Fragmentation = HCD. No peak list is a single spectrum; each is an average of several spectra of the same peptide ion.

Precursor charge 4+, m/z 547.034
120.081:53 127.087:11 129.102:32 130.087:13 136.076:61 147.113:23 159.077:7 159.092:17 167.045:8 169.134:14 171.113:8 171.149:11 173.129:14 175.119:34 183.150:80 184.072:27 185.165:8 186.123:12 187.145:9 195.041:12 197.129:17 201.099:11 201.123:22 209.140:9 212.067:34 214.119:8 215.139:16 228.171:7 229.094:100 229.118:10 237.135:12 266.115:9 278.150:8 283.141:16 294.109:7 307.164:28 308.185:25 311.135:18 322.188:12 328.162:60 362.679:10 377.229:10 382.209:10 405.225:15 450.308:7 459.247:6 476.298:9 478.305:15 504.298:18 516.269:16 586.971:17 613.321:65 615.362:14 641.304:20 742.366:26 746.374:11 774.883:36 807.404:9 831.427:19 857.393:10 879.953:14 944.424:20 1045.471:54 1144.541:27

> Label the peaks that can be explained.
120.081: imm(F)
169.134: int(VP-CO)
171.113: int(IG)
173.129: int(VT-CO)
175.119: y1
186.123: int(NV-CO)
197.129: int(VP)
201.099: a2
201.123: int(VT)
209.140: int(HV-CO)
212.067: b2-NH3
214.119: int(NV)
229.094: b2
237.135: int(HV)
307.164: y5++
311.135: b3-NH3
322.188: y2
328.162: b3
362.679: y6-H2O++
405.225: int(GPLH)
459.247: y3
478.305: int(PIGPL)
516.269: y4
586.971: y16+++
613.321: y5
615.362: int(PIGPLH)
641.304: y11++
742.366: y6
746.374: y13++
774.883: y14++
831.427: y15++
857.393: y7
879.953: y16++
944.424: y8
1045.471: y9
1144.541: y10

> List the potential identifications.
1. NNVVPIGPLHVTSDEPGHFR (confident, 99%)